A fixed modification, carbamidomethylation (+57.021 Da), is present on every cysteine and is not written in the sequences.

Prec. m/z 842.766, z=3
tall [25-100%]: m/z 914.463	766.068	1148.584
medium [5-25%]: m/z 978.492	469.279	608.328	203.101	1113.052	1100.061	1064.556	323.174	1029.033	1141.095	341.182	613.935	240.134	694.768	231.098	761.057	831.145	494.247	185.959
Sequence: TEPAATKPLASEDTKPSVGGREER
Match confidence: 90%
Next best: none
Modified residues: none | Cleavages seen: 7 of 23 | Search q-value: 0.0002 | From protein: dihydrolipoyllysine-residue succinyltransferase (ASPBRDRAFT_114959, A0A1L9V3A7) | Position in protein: 212-235
Peak labels:
  203.101 a2
  231.098 b2
  240.134 int. PAA
  341.182 b7-H2O 2+
  469.279 int. PAATK
  608.328 y11 2+
  766.068 y22 3+
  914.463 y17 2+
  978.492 y18 2+
  1029.033 y19 2+
  1064.556 y20 2+
  1100.061 y21 2+
  1148.584 y22 2+

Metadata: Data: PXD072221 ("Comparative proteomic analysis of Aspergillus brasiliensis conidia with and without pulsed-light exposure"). organism=Aspergillus brasiliensis CBS 101740. Conditions of this sample: strain: CBS 101740; material: conidia; treatment: pulsed light; dose: 1.24 J/cm2. Proteolysis: trypsin. The data come from Q Exactive HF.